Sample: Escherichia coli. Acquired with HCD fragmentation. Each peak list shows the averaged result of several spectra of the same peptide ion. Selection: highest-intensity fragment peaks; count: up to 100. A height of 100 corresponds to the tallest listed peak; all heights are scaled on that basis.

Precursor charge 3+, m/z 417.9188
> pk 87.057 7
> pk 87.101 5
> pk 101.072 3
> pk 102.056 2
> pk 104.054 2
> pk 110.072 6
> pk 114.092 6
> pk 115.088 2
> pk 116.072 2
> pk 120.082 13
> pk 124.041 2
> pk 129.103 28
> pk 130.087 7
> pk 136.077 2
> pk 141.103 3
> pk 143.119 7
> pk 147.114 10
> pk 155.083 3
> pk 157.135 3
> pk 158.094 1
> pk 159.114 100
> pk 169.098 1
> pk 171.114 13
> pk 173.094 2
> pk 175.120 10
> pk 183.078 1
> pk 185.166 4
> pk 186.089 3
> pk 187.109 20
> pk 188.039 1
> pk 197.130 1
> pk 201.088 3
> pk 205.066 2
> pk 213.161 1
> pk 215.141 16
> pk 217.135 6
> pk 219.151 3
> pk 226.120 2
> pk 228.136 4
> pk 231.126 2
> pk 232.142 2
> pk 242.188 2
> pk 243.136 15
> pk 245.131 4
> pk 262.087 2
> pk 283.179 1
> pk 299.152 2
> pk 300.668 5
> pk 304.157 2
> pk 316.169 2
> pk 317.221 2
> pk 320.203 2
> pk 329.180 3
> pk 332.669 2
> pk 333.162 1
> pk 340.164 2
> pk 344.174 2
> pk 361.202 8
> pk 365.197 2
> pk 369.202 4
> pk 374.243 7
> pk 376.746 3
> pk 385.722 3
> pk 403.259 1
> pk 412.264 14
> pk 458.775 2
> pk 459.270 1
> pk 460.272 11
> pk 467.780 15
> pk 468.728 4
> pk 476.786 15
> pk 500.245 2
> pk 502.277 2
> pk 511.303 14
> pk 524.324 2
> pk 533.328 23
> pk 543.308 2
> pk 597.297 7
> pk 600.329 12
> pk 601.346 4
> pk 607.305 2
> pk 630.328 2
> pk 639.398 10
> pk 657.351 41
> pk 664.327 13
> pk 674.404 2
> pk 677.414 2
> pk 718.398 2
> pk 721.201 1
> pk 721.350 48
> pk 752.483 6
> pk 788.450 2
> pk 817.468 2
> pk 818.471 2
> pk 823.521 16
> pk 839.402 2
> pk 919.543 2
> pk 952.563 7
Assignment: SVIEALKHGGLK (99%)
Chemical formula: C56H98N16O16 | Explained intensity: 56% | Bonds covered: 9 of 11 | Organism: Escherichia coli
Ion assignments:
y1 147.11
y3 317.22
y3++ 159.11
y4 374.24
y5 511.30
y6 639.40
y6++ 320.20
y7 752.48
y7++ 376.75
y8 823.52
y8++ 412.26
y9 952.56
y9++ 476.79
y10++ 533.33
b2 187.11
y1-H2O 129.10
y1-NH3 130.09
y2-H2O 242.19
y9-H2O++ 467.78
y10-H2O++ 524.32
b2-H2O 169.10
b9-H2O++ 459.27
internal-GL-CO 143.12
internal-GL 171.11
internal-EA-CO 173.09
internal-EA-H2O 183.08
internal-VI-CO 185.17
internal-EA 201.09
internal-VI 213.16
internal-IE-CO 215.14
internal-GGL 228.14
internal-IE 243.14
internal-HGGL 365.20
imm(E) 102.06
imm(H) 110.07